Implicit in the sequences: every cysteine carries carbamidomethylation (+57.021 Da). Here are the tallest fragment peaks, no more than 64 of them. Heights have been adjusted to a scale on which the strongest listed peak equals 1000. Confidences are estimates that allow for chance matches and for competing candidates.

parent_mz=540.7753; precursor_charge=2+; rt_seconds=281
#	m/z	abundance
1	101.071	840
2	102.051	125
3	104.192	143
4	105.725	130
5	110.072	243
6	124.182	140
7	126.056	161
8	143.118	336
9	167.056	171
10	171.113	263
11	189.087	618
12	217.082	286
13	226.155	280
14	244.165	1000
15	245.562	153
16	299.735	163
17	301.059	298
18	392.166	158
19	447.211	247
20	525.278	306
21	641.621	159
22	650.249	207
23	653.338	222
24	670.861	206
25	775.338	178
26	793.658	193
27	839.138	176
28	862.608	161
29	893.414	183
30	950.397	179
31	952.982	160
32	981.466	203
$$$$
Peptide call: VAQEQGSHPK (confidence 0.99)
Modifications: none
Matched intensity: 50%
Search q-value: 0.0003
Source protein: Myosin-14 (Myh14, Q6URW6)
Protein positions: 576-585
Taxon: Mus musculus
Observed mass: 1079.536 Da
Order not fixed by the main ion series: Q3-E4, G6-H8, P9-K10
Identified fragments: 101.07 Q immonium, 110.07 H immonium, 143.12 a2, 171.11 b2, 226.16 y2-H2O, 244.17 y2, 447.21 y8-NH3²⁺, 525.28 y5, 653.34 y6, 893.41 y8-NH3, 981.47 y9

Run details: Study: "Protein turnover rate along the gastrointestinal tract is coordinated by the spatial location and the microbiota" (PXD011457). The sample was sourced from Mus musculus. Sample details: fraction: SAX fraction pH 3. Peptides were produced with trypsin as the protease. Frag. method: HCD.